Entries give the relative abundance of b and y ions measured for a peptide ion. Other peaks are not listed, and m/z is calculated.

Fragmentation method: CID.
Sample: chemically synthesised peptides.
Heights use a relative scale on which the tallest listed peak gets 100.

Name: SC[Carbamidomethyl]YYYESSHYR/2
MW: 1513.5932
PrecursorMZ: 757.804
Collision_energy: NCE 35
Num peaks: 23
248.070 14 b2
325.156 3 y5++
338.182 25 y2
389.678 2 y6++
411.133 44 b3
471.209 4 y7++
475.241 31 y3
562.273 39 y4
574.197 21 b4
589.216 3 b9++
634.273 35 y9++
649.305 86 y5
714.288 55 y10++
737.260 10 b5
778.348 62 y6
866.303 12 b6
941.411 100 y7
953.335 4 b7
1040.367 6 b8
1104.474 87 y8
1177.426 19 b9
1267.538 52 y9
1340.489 7 b10

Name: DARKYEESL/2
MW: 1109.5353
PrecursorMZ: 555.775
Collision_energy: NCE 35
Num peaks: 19
187.071 1 b2
219.134 6 y2
317.669 1 b5++
343.172 4 b3
348.177 2 y3
382.190 2 b6++
446.712 13 b7++
462.743 4 y7++
471.267 5 b4
477.219 1 y4
490.228 23 b8++
498.261 100 y8++
634.331 5 b5
640.282 1 y5
763.373 12 b6
768.377 2 y6
892.416 12 b7
924.479 1 y7
979.448 1 b8

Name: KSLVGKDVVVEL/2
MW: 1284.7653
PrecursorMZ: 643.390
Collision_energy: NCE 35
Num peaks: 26
216.134 1 b2
261.145 3 y2
307.205 1 b6++
329.218 3 b3
360.213 5 y3
364.719 3 b7++
401.239 7 y7++
414.253 4 b8++
428.287 6 b4
459.281 1 y4
463.787 1 b9++
479.284 5 y9++
485.308 9 b5
513.321 50 b10++
535.826 2 y10++
558.350 5 y5
577.843 100 b11++
613.403 8 b6
728.430 3 b7
827.499 3 b8
858.493 3 y8
926.567 9 b9
957.562 5 y9
1025.635 26 b10
1154.678 4 b11
1157.678 6 y11

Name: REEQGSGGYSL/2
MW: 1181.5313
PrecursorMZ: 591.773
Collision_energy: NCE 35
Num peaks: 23
219.134 36 y2
286.151 3 b2
344.156 1 b6++
372.667 1 b7++
382.197 6 y3
401.178 1 b8++
415.194 10 b3
439.219 3 y4
482.710 16 b9++
496.240 12 y5
526.226 100 b10++
543.252 22 b4
583.272 83 y6
600.274 7 b5
640.294 14 y7
687.306 24 b6
744.327 11 b7
768.352 7 y8
801.349 18 b8
897.395 2 y9
964.412 89 b9
1026.438 1 y10
1051.444 12 b10

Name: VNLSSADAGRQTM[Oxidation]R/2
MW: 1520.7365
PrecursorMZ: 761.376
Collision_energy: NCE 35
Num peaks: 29
214.119 1 b2
322.154 1 y2
327.203 3 b3
414.235 5 b4
418.214 100 y7++
423.202 4 y3
475.727 2 y8++
486.249 3 b10++
501.267 2 b5
511.246 2 y9++
551.261 6 y4
554.762 6 y10++
572.304 5 b6
598.278 5 y11++
654.820 6 y12++
674.320 3 b13++
687.331 44 b7
707.362 18 y5
711.841 11 y13++
815.389 2 b9
835.420 68 y7
950.447 2 y8
971.490 11 b10
1021.484 1 y9
1099.549 4 b11
1108.516 1 y10
1195.548 1 y11
1200.597 5 b12
1347.632 11 b13

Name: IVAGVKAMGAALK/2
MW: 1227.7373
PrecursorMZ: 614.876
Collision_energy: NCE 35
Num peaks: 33
213.160 5 b2
260.197 6 y2
284.197 2 b3
320.213 1 b7++
331.189 4 y7++
331.234 4 y3
341.218 8 b4
385.733 1 b8++
395.236 6 y8++
402.271 3 y4
414.244 2 b9++
440.287 13 b5
444.770 3 y9++
449.763 1 b10++
459.293 11 y5
473.281 12 y10++
485.281 5 b11++
508.800 100 y11++
541.823 4 b12++
558.334 31 y12++
568.382 6 b6
590.333 11 y6
639.419 4 b7
661.370 23 y7
770.459 4 b8
789.465 40 y8
827.481 2 b9
888.534 9 y9
898.518 4 b10
945.555 14 y10
969.555 21 b11
1016.592 31 y11
1082.639 26 b12